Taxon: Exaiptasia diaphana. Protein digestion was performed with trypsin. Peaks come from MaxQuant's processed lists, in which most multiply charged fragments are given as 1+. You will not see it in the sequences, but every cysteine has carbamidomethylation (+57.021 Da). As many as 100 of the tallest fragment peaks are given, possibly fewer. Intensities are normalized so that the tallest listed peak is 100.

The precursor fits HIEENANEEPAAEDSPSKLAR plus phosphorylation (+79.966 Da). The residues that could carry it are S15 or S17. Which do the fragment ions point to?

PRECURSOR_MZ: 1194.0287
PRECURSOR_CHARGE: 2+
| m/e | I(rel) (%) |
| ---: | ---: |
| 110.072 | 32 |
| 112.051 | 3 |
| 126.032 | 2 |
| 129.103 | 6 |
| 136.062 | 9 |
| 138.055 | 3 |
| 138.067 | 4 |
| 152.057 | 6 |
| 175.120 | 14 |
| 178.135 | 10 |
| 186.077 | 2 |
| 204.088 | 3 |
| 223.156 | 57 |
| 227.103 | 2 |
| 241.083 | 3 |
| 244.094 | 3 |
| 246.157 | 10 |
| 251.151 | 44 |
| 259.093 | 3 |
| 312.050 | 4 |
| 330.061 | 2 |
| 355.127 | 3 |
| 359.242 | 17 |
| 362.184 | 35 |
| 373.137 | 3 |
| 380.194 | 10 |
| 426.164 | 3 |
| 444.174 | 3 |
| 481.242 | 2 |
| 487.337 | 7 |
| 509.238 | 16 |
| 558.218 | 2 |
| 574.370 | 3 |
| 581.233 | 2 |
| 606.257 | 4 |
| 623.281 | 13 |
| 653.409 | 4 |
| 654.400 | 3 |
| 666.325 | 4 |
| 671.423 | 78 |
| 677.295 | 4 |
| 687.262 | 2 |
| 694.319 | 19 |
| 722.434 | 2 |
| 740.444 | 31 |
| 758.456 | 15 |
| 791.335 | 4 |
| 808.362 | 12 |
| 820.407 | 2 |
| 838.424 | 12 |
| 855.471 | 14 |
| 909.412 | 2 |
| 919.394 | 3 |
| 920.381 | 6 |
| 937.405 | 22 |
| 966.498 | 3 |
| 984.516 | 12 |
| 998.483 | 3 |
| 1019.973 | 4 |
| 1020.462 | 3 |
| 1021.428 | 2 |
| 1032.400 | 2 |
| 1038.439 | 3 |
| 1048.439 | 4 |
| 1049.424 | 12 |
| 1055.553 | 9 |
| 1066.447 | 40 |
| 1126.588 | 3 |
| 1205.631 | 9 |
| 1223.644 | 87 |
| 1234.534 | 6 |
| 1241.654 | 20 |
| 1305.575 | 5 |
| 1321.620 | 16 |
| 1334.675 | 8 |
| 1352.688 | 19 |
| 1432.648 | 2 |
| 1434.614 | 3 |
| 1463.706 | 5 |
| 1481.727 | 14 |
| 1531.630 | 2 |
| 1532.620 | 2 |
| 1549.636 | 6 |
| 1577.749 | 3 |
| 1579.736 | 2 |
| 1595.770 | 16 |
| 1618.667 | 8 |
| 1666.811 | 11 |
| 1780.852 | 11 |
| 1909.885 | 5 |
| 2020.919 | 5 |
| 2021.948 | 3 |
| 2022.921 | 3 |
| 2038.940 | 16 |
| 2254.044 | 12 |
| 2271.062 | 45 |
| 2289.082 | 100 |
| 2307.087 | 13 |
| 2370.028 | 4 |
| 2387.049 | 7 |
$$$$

S15 is the site: HIEENANEEPAAEDS[Phospho]PSKLAR. There is a fit between y5 at 574.370 and y6 at 671.423 and S15, and none between y5 at 574.370 and y6 at 671.423 and S17.

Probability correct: 0.99
Explained peaks: y12-H3PO4 = 1223.644, y6 = 671.423, a2 = 223.156, b2 = 251.151, b9 = 1066.447, b3-H2O = 362.184, imm. H = 110.072, y7-H3PO4 = 740.444, b8 = 937.405, b6 = 694.319, y13-H3PO4 = 1352.688, y3 = 359.242, y12 = 1321.620, y19-H3PO4 = 2038.940, y15-H3PO4 = 1595.770, b4 = 509.238, y8-H3PO4 = 855.471, y1 = 175.120, y14-H3PO4 = 1481.727, b5 = 623.281, y9-H3PO4 = 984.516, y7 = 838.424, b7 = 808.362, b9-NH3 = 1049.424, y17-H3PO4 = 1780.852, y16-H3PO4 = 1666.811, b3 = 380.194, y2 = 246.157, y10-H3PO4 = 1055.553, b15-H3PO4 = 1618.667, y4 = 487.337, prec = 2387.049, b14 = 1549.636, b8-NH3 = 920.381, b11 = 1234.534, b12 = 1305.575, y18-H3PO4 = 1909.885, y19-H3PO4 2+ = 1019.973, b5-NH3 = 606.257, b9-H2O = 1048.439, a6 = 666.325, b6-NH3 = 677.295, b7-NH3 = 791.335, y6-H2O = 653.409, internal EEN-H2O = 355.127, internal EE = 259.093, internal EEN = 373.137, y11-H3PO4 = 1126.588, internal EE-H2O = 241.083, y6-NH3 = 654.400, b13 = 1434.614, y5 = 574.370, internal EN = 244.094, b8-H2O = 919.394, internal EENA = 444.174, a8 = 909.412, b14-NH3 = 1532.620, b14-H2O = 1531.630, y7-H2O = 820.407, y13-H2O = 1432.648, a4 = 481.242, internal EP = 227.103